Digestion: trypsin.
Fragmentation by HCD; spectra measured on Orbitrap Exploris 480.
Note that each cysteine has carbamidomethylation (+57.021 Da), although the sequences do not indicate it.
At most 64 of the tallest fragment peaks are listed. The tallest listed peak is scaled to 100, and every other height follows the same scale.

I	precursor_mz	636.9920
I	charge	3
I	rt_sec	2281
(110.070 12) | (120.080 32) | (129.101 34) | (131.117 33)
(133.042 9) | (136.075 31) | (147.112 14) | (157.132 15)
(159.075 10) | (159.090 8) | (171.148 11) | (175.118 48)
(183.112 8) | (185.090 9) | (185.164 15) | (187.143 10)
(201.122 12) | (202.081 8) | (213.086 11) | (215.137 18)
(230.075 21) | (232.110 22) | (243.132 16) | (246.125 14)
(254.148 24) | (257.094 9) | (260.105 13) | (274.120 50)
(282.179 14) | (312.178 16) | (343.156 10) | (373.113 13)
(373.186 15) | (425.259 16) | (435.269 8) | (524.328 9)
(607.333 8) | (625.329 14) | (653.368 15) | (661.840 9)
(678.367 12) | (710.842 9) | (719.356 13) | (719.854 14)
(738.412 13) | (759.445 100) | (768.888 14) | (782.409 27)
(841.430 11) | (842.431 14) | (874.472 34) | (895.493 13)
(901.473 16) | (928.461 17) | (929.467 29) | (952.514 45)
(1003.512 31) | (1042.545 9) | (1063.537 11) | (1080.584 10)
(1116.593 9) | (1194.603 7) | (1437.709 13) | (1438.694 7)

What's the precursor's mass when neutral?
Using (m/z − 1.00728) × 3, the mass is 1907.954 Da.

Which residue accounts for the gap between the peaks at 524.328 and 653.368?
Measured gap 129.040 versus residue mass 129.043: a match to glutamate (E).

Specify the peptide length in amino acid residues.
Its length is 17 residues.

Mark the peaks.
y1 (175.118); y2 (312.178); y3 (425.259); y4 (524.328); y5 (653.368); y6 (782.409); y7 (895.493); y8 (952.514); y9 (1080.584); y10 (1194.603); y12(2+) (661.840); y13 (1437.709); y13(2+) (719.356); y14(2+) (768.888); b2 (274.120); b3 (373.186); y9-NH3 (1063.537); y13-NH3(2+) (710.842); a2 (246.125); VN(+0.98)GA internal (343.156); immonium H (110.070); immonium C(cam) (133.042); y13(2+) 13C (719.854)

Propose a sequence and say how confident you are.
ICVVN(+0.98)GANQGLEEVLHR (confidence 0.99)

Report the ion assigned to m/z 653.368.
m/z 653.368 is labelled y5, which refers to the last 5 residues (EVLHR), charge 1+.

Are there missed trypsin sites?
There are none.

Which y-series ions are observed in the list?
y1, y2, y3, y4, y5, y6, y7, y8, y9, y10, y12, y13 and y14.

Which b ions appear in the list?
b2 and b3.